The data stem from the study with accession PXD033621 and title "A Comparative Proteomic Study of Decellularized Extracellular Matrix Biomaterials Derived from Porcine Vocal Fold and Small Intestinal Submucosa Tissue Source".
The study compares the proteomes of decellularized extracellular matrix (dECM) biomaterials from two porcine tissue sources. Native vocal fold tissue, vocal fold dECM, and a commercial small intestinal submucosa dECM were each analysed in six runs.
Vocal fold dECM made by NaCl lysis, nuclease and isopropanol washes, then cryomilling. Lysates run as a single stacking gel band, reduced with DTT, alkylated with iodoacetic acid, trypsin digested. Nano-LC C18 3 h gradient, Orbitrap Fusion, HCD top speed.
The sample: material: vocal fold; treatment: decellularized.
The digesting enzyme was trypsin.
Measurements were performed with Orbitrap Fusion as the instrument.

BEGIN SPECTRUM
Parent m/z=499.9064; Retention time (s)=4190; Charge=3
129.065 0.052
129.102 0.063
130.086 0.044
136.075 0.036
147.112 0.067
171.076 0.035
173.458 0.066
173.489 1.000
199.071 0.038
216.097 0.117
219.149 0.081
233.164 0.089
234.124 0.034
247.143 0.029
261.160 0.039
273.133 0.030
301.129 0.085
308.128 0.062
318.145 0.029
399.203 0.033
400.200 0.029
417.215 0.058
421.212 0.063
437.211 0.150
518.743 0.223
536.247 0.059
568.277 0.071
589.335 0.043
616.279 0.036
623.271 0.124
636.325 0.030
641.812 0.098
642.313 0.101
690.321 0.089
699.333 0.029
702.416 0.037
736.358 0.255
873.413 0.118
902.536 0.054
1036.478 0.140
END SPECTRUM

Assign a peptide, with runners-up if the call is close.
TNFVYHLSDLC[+58.0055]K, high, 99%

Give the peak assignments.
147.112 = y(1), 308.128 = y(2), 421.212 = y(3), 623.271 = y(5), 736.358 = y(6), 873.413 = y(7), 437.211 = y(7)++, 1036.478 = y(8), 518.743 = y(8)++, 568.277 = y(9)++, 641.812 = y(10)++, 216.097 = b(2), 129.102 = y(1)-H2O, 130.086 = y(1)-NH3, 690.321 = y(11)-NH3++, 199.071 = b(2)-NH3, 219.149 = internal FV-CO, 247.143 = internal FV, 273.133 = internal YH-CO, 301.129 = internal YH, 400.200 = internal VYH, 136.075 = imm(Y), 642.313 = y(10)++ 13C

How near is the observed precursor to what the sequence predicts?
+0.3 ppm, based on a calculated m/z of 499.9063.

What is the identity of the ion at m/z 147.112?
That's y(1) at m/z 147.112, in other words the last residue (K), charge 1+.

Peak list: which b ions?
b2.